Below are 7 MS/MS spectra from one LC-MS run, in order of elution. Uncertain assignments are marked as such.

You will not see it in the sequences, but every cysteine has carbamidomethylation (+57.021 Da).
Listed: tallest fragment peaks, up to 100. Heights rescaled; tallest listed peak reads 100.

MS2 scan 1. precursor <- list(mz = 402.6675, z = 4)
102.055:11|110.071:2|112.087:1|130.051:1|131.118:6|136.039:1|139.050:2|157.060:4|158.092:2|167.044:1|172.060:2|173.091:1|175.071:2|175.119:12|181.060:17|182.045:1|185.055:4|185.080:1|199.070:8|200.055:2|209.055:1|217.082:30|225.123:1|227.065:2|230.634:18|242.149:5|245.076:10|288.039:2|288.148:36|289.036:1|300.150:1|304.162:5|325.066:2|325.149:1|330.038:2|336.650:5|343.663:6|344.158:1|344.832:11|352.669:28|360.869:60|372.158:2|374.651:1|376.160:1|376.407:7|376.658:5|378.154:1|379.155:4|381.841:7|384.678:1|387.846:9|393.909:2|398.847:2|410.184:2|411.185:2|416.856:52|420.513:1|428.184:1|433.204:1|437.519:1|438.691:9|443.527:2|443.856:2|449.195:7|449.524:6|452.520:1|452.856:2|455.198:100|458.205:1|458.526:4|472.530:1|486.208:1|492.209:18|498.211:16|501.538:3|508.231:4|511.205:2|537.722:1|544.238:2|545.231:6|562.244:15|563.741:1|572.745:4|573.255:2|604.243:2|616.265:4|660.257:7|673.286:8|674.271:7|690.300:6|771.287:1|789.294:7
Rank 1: DEDSERGDEDRER
Certainty: 99%
Modified residues: none; Organism: Homo sapiens
Marked peaks:
175.119,y1 +R
304.162,y2 +E
230.634,y3^2 +R
288.148,y4^2 +D
352.669,y5^2 +E
410.184,y6^2 +D
438.691,y7^2 +G
344.832,y8^3 +R
387.846,y9^3 +E
416.856,y10^3 +S
455.198,y11^3 +D
498.211,y12^3 +E
245.076,b2 +DE
789.294,b7
158.092,y1-17
343.663,y5-18^2
344.158,y5-17^2
508.231,y8-17^2
616.265,y10-17^2
673.286,y11-18^2
227.065,b2-18
771.287,b7-18
217.082,a2
102.055,E immonium
112.087,R-17 immonium

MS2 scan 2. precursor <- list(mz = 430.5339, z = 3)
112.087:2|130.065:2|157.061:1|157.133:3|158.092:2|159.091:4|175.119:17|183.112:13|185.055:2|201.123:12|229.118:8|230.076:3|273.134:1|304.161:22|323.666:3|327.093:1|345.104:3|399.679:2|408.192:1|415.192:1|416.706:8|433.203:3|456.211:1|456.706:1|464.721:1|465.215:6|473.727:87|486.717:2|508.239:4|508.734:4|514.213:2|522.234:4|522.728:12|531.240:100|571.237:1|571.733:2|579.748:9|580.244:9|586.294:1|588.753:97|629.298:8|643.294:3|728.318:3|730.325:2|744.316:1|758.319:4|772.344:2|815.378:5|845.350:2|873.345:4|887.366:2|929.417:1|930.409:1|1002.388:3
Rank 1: LDN[+0.9840]NWGREER
Certainty: 98%
Modified residues: deamidation on N3; Organism: Homo sapiens
Marked peaks:
175.119,y1 +R
304.161,y2 +E
433.203,y3 +E
323.666,y5^2 +GR
416.706,y6^2 +W
473.727,y7^2 +N
531.240,y8^2 +N[+0.9840]
588.753,y9^2 +D
229.118,b2 +LD
158.092,y1-17
415.192,y3-18
629.298,y5-17
815.378,y6-17
408.192,y6-17^2
929.417,y7-17
464.721,y7-18^2
465.215,y7-17^2
522.234,y8-18^2
522.728,y8-17^2
579.748,y9-18^2
580.244,y9-17^2
201.123,a2
230.076,internal-N[+0.9840]N
345.104,internal-DN[+0.9840]N
112.087,R-17 immonium
159.091,W immonium

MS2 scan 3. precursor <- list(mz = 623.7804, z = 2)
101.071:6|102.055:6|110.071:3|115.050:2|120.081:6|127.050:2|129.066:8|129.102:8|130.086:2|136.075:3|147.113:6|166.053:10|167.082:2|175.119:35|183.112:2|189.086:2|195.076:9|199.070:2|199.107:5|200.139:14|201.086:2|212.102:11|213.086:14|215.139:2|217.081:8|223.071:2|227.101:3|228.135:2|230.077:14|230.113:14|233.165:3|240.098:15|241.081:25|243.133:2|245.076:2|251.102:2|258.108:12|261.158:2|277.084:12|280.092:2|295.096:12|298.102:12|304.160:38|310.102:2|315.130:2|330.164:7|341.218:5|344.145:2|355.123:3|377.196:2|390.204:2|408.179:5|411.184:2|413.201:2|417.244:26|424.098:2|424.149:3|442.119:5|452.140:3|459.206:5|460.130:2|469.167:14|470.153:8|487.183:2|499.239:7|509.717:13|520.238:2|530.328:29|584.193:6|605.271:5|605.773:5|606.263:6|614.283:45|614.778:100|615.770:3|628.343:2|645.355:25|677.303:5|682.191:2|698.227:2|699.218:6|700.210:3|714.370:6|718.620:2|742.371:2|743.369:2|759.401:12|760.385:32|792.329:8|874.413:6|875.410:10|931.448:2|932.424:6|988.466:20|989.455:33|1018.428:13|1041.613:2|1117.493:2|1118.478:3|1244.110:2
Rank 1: QEGGDN[+0.9840]DLIER
Certainty: 99%
Modified residues: deamidation on N6; Organism: Homo sapiens
Marked peaks:
175.119,y1 +R
304.160,y2 +E
417.244,y3 +I
530.328,y4 +L
645.355,y5 +D
760.385,y6 +N[+0.9840]
875.410,y7 +D
932.424,y8 +G
989.455,y9 +G
258.108,b2 +QE
315.130,b3 +G
487.183,b5 +GD
742.371,y6-18
240.098,b2-18
241.081,b2-17
298.102,b3-17
355.123,b4-17
469.167,b5-18
470.153,b5-17
584.193,b6-18
699.218,b7-18
700.210,b7-17
101.071,a1
230.113,a2
614.778,precursor-18^2
115.050,internal-GG
215.139,internal-IE-28
230.077,internal-GGD
243.133,internal-IE
344.145,internal-N[+0.9840]DL
102.055,E immonium

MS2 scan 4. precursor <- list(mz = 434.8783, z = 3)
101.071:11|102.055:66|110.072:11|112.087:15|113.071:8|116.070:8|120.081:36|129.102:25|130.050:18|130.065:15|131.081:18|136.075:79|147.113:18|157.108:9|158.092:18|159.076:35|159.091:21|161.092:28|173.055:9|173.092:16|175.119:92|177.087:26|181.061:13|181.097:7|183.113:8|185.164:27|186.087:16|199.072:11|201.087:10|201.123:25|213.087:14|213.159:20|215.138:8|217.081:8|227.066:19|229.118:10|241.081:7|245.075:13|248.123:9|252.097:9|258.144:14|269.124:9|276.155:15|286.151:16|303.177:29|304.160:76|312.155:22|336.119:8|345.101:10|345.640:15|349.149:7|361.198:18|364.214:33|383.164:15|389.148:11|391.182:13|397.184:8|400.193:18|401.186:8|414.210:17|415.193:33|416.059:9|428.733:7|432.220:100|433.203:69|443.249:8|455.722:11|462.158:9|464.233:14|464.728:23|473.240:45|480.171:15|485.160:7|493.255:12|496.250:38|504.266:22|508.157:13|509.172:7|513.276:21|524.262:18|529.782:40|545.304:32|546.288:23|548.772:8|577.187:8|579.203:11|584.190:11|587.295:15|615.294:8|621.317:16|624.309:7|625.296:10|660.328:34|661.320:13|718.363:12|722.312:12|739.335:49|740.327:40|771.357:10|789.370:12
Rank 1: EDIRQ[+0.9840]DLEQR
Certainty: 60%
Other possibilities: EDIRQDLEQ[+0.9840]R, probability 30%
The doubt is over which residue is modified.
Organism: Homo sapiens
Marked peaks (best match):
175.119,y1 +R
303.177,y2 +Q
432.220,y3 +E
545.304,y4 +L
660.328,y5 +D
789.370,y6 +Q[+0.9840]
473.240,y7^2 +R
529.782,y8^2 +I
587.295,y9^2 +D
245.075,b2 +ED
157.108,y1-18
158.092,y1-17
286.151,y2-17
414.210,y3-18
415.193,y3-17
771.357,y6-18
464.233,y7-18^2
464.728,y7-17^2
227.066,b2-18
496.250,b4-18
625.296,b5-18
102.055,a1
217.081,a2
101.071,Q immonium
112.087,R-17 immonium

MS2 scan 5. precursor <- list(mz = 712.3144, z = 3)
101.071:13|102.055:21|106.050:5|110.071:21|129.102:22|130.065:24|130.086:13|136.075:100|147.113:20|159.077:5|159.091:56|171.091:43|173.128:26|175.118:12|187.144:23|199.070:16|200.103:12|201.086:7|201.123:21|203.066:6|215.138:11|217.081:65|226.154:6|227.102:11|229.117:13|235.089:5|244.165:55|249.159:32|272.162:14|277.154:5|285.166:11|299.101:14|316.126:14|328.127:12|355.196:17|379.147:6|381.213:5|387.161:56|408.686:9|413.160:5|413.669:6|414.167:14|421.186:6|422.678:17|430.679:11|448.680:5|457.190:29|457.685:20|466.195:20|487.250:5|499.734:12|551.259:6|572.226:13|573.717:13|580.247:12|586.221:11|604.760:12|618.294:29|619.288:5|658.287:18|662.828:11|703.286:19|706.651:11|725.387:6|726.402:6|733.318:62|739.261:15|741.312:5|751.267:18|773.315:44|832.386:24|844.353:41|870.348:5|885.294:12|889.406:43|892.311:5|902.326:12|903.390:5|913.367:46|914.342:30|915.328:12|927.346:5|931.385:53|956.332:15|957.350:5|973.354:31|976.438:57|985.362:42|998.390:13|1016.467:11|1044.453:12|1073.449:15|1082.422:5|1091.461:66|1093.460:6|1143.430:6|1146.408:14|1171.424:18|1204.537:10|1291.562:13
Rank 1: AGRN[+0.9840]GSNDASLDSGVDMNEPK
Certainty: 80%
Other possibilities: AGRNGSN[+0.9840]DASLDSGVDMNEPK, probability 15%
The doubt is over which residue is modified.
Organism: Homo sapiens
Marked peaks (best match):
147.113,y1 +K
244.165,y2 +P
487.250,y4 +NE
618.294,y5 +M
733.318,y6 +D
832.386,y7 +V
889.406,y8 +G
976.438,y9 +S
1091.461,y10 +D
1204.537,y11 +L
285.166,b3 +AGR
658.287,b7
773.315,b8 +D
387.161,b8^2
844.353,b9 +A
422.678,b9^2
931.385,b10 +S
466.195,b10^2
580.247,b12^2 +LD
129.102,y1-18
130.086,y1-17
226.154,y2-18
355.196,y3-18
1073.449,y10-18
413.669,b9-18^2
414.167,b9-17^2
913.367,b10-18
457.190,b10-18^2
457.685,b10-17^2
101.071,a2
903.390,a10
159.077,internal-AS
173.128,internal-SL-28
201.123,internal-SL
203.066,internal-DS
227.102,internal-EP
229.117,internal-LD
272.162,internal-ASL
102.055,E immonium

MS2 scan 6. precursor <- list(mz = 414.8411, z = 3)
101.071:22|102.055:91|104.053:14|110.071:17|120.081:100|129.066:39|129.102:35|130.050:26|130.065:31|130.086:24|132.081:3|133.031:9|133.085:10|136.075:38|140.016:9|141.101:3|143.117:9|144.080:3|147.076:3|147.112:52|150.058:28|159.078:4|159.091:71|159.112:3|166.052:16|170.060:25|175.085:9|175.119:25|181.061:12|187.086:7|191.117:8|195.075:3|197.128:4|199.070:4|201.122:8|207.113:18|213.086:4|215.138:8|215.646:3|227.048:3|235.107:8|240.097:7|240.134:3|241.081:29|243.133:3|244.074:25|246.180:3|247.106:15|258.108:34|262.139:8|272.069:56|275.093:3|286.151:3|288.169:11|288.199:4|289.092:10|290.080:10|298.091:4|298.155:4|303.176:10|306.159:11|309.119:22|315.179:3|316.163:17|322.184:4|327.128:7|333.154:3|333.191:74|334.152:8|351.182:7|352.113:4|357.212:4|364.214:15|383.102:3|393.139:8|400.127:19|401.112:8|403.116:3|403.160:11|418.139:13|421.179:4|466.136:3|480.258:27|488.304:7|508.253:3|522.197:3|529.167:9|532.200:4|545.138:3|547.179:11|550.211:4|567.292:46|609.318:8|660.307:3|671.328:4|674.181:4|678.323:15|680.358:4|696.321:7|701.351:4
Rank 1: ECQEESFWK
Certainty: 99%
Modified residues: only the fixed ones; Organism: Homo sapiens
Marked peaks:
147.112,y1 +K
333.191,y2 +W
480.258,y3 +F
567.292,y4 +S
290.080,b2 +EC
418.139,b3 +Q
547.179,b4 +E
129.102,y1-18
130.086,y1-17
315.179,y2-18
316.163,y2-17
678.323,y5-18
272.069,b2-18
400.127,b3-18
401.112,b3-17
529.167,b4-18
102.055,a1
207.113,internal-SF-28
235.107,internal-SF
240.097,internal-QE-18
258.108,internal-QE
306.159,internal-FW-28
334.152,internal-FW
101.071,Q immonium
120.081,F immonium
159.091,W immonium

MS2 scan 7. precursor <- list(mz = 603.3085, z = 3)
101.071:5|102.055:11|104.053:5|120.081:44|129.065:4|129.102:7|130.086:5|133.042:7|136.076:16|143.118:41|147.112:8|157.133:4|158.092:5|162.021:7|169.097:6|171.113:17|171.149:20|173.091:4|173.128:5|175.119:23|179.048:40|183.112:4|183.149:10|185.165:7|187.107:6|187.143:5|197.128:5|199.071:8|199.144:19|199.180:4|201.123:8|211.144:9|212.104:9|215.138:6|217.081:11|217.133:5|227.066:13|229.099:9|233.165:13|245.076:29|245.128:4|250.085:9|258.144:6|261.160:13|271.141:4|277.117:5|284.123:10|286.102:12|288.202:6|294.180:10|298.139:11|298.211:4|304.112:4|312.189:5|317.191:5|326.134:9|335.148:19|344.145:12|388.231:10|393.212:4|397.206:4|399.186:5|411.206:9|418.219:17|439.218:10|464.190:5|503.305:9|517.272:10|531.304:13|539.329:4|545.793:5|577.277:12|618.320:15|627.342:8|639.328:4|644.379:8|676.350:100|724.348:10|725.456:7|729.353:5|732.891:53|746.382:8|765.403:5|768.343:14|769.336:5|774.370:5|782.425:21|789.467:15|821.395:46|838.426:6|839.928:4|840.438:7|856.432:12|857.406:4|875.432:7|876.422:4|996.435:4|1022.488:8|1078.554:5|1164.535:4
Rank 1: EDVIFNRIPFLECR
Certainty: 99%
Modified residues: only the fixed ones; Organism: Homo sapiens
Marked peaks:
175.119,y1 +R
335.148,y2 +C
464.190,y3 +E
577.277,y4 +L
724.348,y5 +F
821.395,y6 +P
411.206,y6^2
545.793,y8^2 +RI
676.350,y10^2 +FN
732.891,y11^2 +I
782.425,y12^2 +V
245.076,b2 +ED
344.145,b3 +V
158.092,y1-17
227.066,b2-18
326.134,b3-18
439.218,b4-18
856.432,b7-18
857.406,b7-17
102.055,a1
217.081,a2
183.149,internal-IP-28
211.144,internal-IP
217.133,internal-PF-28
233.165,internal-IF-28
245.128,internal-PF
261.160,internal-IF
418.219,internal-FNR
531.304,internal-IFNR
120.081,F immonium
133.042,C(cam) immonium
Probably co-isolated: GISDPLTVFEQTEAAAR, charge 3, m/z 602.31; its peaks: b2 171.113, b3 258.144, y3 317.191, y4 388.231, y5 517.272, y6 618.320, y7 746.382, y9 1022.488

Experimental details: organism=Homo sapiens. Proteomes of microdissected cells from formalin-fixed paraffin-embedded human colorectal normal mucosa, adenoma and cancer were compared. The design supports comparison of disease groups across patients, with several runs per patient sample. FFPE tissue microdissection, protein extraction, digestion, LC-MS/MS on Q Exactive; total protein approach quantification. Sample conditions: material: colorectal tissue, microdissected cells (FFPE); clinical group: adenoma. Enzymatic digestion was performed using trypsin. Fragmentation type: HCD.